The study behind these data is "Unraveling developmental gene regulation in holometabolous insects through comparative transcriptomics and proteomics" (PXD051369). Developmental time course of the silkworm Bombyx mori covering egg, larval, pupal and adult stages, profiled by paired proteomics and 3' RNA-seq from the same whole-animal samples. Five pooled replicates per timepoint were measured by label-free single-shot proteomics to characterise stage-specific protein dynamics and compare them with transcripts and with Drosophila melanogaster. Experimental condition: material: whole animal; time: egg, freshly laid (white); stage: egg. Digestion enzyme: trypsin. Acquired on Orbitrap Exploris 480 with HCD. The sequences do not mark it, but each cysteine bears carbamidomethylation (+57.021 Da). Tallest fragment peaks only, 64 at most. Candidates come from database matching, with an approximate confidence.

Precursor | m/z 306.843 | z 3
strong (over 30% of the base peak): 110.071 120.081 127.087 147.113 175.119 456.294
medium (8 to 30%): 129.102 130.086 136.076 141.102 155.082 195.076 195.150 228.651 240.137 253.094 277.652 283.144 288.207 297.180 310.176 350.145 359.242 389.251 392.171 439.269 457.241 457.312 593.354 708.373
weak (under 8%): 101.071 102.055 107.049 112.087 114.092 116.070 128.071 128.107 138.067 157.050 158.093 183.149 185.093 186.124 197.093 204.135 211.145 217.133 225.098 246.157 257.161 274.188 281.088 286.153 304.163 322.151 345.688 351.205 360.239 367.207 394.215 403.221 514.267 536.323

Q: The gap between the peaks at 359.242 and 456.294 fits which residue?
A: Peak-to-peak difference 97.052; matches proline (P), residue mass 97.053.

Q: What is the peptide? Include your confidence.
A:
#1 LPDHPLAR (confidence 99%)

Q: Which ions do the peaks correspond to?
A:
110.071: H immonium
112.087: R-NH3 immonium
158.093: y1-NH3
175.119: y1
183.149: a2
211.145: b2
228.651: y4++
246.157: y2
297.180: y5++
345.688: y6-H2O++
350.145: PDH internal
359.242: y3
394.215: y7-H2O++
403.221: y7++
439.269: y4-NH3
456.294: y4
593.354: y5

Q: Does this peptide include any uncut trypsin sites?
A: Count: 0.

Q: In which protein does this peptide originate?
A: Hamartin (A0A8R2M171), residues 107 to 114.